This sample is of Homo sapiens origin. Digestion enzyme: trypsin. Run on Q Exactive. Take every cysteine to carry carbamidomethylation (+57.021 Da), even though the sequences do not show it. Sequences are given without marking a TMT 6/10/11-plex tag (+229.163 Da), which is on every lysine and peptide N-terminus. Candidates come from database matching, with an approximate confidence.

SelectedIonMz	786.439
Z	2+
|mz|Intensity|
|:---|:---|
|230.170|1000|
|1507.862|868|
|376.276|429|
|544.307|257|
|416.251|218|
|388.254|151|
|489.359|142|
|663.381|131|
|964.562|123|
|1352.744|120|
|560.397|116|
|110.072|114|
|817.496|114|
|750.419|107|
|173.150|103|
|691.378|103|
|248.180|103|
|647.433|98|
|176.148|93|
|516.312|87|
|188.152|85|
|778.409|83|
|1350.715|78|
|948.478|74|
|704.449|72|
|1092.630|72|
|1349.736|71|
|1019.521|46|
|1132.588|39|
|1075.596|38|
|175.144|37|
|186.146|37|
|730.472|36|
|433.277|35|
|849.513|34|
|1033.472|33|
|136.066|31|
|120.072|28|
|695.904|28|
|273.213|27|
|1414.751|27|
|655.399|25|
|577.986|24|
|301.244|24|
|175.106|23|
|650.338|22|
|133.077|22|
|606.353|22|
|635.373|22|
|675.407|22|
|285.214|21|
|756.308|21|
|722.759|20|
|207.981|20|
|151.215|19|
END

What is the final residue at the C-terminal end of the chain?
K = lysine.

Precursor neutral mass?
1570.863 Da. Working: subtract the proton mass 1.00728 from the m/z, then multiply by 2.

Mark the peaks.
y1 +K = 376.28; y2 +I = 489.36; y3 +A = 560.40; y4 +S = 647.43; b1 +W = 416.25; b2 +Q = 544.31; b3 +F = 691.38; b4 +S = 778.41; y5-CH4SO = 730.47; y6-CH4SO = 817.50; y7-CH4SO = 964.56; y8-CH4SO = 1092.63; b6-CH4SO = 948.48; b7-CH4SO = 1019.52; a1 = 388.25; a2 = 516.31; a3 = 663.38; a4 = 750.42; whole tag = 230.17

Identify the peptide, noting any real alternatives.
* WQFSM(ox)SAIK - secure